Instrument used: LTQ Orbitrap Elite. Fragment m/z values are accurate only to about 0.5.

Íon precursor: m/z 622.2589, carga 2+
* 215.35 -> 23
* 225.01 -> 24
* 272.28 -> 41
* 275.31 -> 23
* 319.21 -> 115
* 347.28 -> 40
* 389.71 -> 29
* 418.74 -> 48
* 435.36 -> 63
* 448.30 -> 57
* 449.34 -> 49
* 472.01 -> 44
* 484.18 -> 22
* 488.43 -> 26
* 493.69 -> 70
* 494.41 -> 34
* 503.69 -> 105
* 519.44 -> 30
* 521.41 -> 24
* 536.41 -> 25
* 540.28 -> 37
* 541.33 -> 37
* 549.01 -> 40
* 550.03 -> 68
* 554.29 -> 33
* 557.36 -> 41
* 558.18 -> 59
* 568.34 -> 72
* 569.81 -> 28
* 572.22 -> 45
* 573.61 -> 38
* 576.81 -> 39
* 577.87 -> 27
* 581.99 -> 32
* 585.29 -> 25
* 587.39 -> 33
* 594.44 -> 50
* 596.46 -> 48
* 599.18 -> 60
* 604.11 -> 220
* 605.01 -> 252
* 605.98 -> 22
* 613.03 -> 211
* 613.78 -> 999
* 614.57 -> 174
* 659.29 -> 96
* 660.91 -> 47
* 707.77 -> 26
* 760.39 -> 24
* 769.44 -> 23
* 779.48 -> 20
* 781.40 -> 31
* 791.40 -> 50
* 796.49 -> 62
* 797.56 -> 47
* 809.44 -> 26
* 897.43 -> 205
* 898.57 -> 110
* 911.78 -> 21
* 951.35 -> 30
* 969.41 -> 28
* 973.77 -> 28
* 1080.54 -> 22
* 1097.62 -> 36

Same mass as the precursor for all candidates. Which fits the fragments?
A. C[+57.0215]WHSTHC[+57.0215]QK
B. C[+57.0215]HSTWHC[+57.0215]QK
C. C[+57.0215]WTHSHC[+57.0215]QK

C, that is, C[+57.0215]WTHSHC[+57.0215]QK.

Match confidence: very strong
Peak identities:
y2 275.31
a2 319.21
b2 347.28
y3 435.36
b3 448.30
a4 557.36
b4 585.29
prec-H2O++ 613.03
y5 659.29
y6-NH3 779.48
a6 781.40
b6-H2O 791.40
y6 796.49
b6 809.44
y7 897.43
y7 iso1 898.57
b7-H2O 951.35
b7 969.41
b8-NH3 1080.54
b8 1097.62